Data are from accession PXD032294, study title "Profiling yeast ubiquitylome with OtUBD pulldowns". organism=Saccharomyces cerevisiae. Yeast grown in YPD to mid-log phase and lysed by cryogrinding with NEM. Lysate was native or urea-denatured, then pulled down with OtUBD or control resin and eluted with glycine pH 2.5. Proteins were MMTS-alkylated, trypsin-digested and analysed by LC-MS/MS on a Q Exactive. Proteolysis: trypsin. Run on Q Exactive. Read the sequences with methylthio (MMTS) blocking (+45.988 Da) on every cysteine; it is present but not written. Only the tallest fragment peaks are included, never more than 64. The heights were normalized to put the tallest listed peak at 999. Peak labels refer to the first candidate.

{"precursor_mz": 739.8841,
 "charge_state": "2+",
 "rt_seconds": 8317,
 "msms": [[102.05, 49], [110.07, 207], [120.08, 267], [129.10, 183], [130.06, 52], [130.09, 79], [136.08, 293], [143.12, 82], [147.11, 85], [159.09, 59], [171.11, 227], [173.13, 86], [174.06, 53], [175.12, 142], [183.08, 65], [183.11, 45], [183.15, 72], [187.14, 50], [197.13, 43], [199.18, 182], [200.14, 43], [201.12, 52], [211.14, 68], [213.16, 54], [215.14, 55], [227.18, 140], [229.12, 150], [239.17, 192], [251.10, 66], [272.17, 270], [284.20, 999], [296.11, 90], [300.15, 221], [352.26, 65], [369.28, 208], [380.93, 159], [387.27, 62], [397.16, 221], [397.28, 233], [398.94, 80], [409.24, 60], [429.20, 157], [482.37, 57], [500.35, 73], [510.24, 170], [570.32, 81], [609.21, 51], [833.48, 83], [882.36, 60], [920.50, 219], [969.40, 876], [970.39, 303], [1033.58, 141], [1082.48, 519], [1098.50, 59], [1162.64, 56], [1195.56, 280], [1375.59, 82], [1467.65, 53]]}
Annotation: y1 +K = 147.11, y2 +C = 296.11, y3 +T = 397.16, y4 +I = 510.24, y7 +NEE = 882.36, y8 +S = 969.40, y9 +I = 1082.48, y10 +L = 1195.56, b2 +LG = 171.11, b3 +L = 284.20, b4 +L = 397.28, y1-H2O = 129.10, y1-NH3 = 130.09, a2 = 143.12, a4 = 369.28, IS-CO internal = 173.13, IS-H2O internal = 183.11, IT-CO internal = 187.14, IT-H2O internal = 197.13, LL-CO internal = 199.18, IS internal = 201.12, IT internal = 215.14, LL internal = 227.18, immonium E = 102.05
Plausible peptides:
1. LGLLISNEEITCK - 0.99
Calculated mass: 1477.7520 Da; Precursor error: +1.1 ppm; Backbone bonds with an ion: 9 of 12; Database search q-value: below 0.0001; Source protein: Protein SEY1 (SEY1, Q99287); Species: Saccharomyces cerevisiae; Measured neutral mass: 1477.754 Da; Stretches of unproven order: L1-G2, N7-E9